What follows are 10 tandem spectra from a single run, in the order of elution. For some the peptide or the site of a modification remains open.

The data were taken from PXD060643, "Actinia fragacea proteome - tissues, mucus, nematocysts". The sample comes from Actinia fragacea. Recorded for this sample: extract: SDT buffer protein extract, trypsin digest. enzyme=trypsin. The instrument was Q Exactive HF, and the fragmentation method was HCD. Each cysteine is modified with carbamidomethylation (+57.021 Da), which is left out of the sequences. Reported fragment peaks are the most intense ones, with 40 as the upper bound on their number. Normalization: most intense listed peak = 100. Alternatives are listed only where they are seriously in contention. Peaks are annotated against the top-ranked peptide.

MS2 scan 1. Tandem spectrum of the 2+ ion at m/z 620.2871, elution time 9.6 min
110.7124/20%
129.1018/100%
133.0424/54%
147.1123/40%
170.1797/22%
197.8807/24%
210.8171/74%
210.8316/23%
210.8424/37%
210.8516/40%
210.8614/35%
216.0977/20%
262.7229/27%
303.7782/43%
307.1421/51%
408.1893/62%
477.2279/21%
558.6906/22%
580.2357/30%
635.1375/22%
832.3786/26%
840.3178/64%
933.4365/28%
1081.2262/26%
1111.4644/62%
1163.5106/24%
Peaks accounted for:
y1-H2O: 129.1018
imm. C(cam): 133.0424
y1: 147.1123
y2: 307.1421
y3: 408.1893
y5: 580.2357
b8: 832.3786
y7: 840.3178
b9: 933.4365
y10: 1111.4644
Match: KGTIMEGDTCK (99%)

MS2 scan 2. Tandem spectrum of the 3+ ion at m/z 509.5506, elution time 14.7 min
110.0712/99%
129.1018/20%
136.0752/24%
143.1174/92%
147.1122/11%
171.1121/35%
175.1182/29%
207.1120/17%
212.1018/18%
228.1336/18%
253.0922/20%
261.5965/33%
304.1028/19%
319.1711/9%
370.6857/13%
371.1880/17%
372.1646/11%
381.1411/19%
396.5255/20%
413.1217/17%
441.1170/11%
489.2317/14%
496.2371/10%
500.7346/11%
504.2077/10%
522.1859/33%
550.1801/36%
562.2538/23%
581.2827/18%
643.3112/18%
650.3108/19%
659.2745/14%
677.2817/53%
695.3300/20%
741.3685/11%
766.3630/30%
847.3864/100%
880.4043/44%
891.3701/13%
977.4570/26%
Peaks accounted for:
imm. H: 110.0712
y1: 175.1182
b2: 253.0922
b6 2+: 381.1411
b3: 413.1217
y8 2+: 489.2317
a4: 522.1859
b4: 550.1801
y4: 581.2827
y5: 695.3300
y6: 766.3630
y7: 880.4043
y8: 977.4570
Match: HDCHPNANCFVR (99%)

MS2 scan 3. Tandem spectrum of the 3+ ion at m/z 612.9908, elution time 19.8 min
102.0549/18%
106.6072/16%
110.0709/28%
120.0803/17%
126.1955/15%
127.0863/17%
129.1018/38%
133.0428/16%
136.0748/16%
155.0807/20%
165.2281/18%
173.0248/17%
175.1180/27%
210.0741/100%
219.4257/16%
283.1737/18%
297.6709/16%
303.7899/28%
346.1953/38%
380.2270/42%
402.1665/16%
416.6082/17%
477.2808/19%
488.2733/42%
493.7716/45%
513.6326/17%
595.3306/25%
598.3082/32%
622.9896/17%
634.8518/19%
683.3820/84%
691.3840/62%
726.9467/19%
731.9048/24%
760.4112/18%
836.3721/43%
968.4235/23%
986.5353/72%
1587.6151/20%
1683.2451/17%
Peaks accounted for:
a1: 102.0549
y1: 175.1180
internal-PGK: 283.1737
y5 2+: 297.6709
y6 2+: 346.1953
internal-PPGK: 380.2270
internal-PPPGK: 477.2808
y9 2+: 493.7716
y12 2+: 634.8518
y13 2+: 683.3820
y6: 691.3840
y14 2+: 731.9048
y15 2+: 760.4112
y9: 986.5353
Match: ETSGPPPGKPPTPPPPQR (90%)

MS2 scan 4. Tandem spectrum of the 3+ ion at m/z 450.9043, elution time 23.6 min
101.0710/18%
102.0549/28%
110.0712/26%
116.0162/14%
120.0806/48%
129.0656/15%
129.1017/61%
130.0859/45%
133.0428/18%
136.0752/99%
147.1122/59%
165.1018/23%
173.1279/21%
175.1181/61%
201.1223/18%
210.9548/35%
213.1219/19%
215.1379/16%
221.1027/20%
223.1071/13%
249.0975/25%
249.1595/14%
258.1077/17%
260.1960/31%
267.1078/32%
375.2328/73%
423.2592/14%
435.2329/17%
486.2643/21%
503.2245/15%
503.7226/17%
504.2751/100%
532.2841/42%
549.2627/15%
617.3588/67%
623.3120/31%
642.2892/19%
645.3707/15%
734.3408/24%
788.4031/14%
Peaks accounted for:
imm. Q: 101.0710
imm. E: 102.0549
imm. Y: 136.0752
internal-SL-CO: 173.1279
y1: 175.1181
internal-SL: 201.1223
y3: 375.2328
y4-H2O: 486.2643
y4: 504.2751
b4: 549.2627
y5: 617.3588
b6: 734.3408
Match: KQYEGQLESLR (99%)

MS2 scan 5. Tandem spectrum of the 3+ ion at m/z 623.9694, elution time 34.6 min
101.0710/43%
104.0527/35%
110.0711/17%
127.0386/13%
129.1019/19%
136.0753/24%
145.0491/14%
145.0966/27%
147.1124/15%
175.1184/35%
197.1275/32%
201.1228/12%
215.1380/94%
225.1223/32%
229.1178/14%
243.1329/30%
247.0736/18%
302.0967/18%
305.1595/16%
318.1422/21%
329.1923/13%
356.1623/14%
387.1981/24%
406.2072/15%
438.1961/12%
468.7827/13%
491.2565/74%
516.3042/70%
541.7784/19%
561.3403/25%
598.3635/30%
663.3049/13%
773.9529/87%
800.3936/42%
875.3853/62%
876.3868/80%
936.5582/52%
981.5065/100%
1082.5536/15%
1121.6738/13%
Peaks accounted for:
imm. Q: 101.0710
imm. M: 104.0527
imm. H: 110.0711
y1-H2O: 129.1019
y1: 147.1124
a2: 215.1380
b2-H2O: 225.1223
b2: 243.1329
internal-DAD: 302.0967
b3-H2O: 356.1623
y10 2+: 491.2565
y11 2+: 541.7784
y10: 981.5065
y11: 1082.5536
Match: ELMDADLTPGSHAGQTVK (60%); or none of these (40%)

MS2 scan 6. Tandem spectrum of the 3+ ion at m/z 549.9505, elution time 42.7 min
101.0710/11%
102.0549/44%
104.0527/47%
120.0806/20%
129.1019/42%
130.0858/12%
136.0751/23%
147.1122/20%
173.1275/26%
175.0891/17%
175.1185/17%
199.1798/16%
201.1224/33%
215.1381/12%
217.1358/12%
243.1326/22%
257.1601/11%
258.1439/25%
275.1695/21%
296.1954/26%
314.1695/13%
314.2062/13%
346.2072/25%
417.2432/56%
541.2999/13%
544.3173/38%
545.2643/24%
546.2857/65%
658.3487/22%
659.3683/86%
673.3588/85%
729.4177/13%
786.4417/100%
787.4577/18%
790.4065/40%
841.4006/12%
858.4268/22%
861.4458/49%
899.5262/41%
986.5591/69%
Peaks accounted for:
imm. Q: 101.0710
imm. E: 102.0549
imm. M: 104.0527
y1-H2O: 129.1019
y1-NH3: 130.0858
y1: 147.1122
internal-LE-CO: 215.1381
internal-LE: 243.1326
y2-H2O: 257.1601
y2-NH3: 258.1439
y2: 275.1695
internal-LEA: 314.1695
y3: 346.2072
y4: 417.2432
b5: 545.2643
y5: 546.2857
b6: 658.3487
y6: 659.3683
y7: 790.4065
b8-NH3: 841.4006
b8: 858.4268
y8: 861.4458
Match: SKNTNLEAMLEAAQK (99%)

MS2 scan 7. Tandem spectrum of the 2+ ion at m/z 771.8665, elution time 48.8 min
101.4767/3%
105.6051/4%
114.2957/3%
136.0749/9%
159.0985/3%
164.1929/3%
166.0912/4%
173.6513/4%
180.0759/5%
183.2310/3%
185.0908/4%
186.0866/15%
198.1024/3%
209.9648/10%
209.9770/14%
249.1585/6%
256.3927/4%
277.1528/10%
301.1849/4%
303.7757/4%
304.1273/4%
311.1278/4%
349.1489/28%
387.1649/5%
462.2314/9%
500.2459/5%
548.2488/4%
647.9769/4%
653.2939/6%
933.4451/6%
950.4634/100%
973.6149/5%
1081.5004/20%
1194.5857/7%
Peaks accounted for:
imm. Y: 136.0749
internal-PS: 185.0908
b2: 186.0866
internal-YL-CO: 249.1585
internal-YL: 277.1528
b3: 349.1489
b4: 462.2314
y6: 653.2939
y9-NH3: 933.4451
y9: 950.4634
y10: 1081.5004
y11: 1194.5857
Match: GQYLMPSIGYGSNR (90%)

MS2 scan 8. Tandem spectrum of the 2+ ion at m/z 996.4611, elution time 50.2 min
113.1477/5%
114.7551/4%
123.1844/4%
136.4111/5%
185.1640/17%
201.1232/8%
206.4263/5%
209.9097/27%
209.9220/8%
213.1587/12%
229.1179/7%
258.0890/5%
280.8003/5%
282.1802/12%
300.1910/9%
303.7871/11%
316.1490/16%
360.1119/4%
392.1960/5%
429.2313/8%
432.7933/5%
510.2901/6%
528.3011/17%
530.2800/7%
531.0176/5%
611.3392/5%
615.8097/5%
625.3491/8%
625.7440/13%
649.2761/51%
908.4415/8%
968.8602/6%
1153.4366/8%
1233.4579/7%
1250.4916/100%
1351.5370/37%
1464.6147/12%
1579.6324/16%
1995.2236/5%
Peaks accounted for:
a2: 185.1640
internal-SL: 201.1232
b2: 213.1587
internal-LD: 229.1179
internal-PC: 258.0890
b3-H2O: 282.1802
b3: 300.1910
internal-SLD: 316.1490
y3: 392.1960
internal-SLDI: 429.2313
b5-H2O: 510.2901
b5: 528.3011
y10 2+: 625.7440
y5: 649.2761
y9: 1153.4366
y10-NH3: 1233.4579
y10: 1250.4916
y11: 1351.5370
y12: 1464.6147
y13: 1579.6324
Match: LVSLDITPCSEQPCNMK (99%)

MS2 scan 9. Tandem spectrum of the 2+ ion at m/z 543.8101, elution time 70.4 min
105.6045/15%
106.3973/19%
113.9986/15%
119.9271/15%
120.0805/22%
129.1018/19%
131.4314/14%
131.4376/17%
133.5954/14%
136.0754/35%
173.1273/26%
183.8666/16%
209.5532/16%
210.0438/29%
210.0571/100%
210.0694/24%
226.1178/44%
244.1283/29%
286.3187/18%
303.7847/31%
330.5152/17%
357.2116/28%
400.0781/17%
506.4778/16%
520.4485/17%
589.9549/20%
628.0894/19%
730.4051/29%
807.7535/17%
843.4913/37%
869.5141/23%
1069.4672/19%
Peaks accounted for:
y1-H2O: 129.1018
b2-H2O: 226.1178
b2: 244.1283
b3: 357.2116
y8: 730.4051
y9: 843.4913
Match: KDLVAAGVDAK (60%); or none of these (40%)

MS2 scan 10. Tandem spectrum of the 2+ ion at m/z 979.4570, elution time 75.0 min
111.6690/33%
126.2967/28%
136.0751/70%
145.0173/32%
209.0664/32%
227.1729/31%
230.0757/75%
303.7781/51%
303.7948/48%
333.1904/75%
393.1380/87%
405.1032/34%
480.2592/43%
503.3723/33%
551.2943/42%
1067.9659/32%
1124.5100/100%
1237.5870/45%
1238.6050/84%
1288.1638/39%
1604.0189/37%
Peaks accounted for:
imm. Y: 136.0751
internal-LL: 227.1729
b2: 230.0757
y2: 333.1904
b3: 393.1380
y3: 480.2592
y4: 551.2943
y9: 1124.5100
Match: NDYTNLLSDEEIAFWK (90%)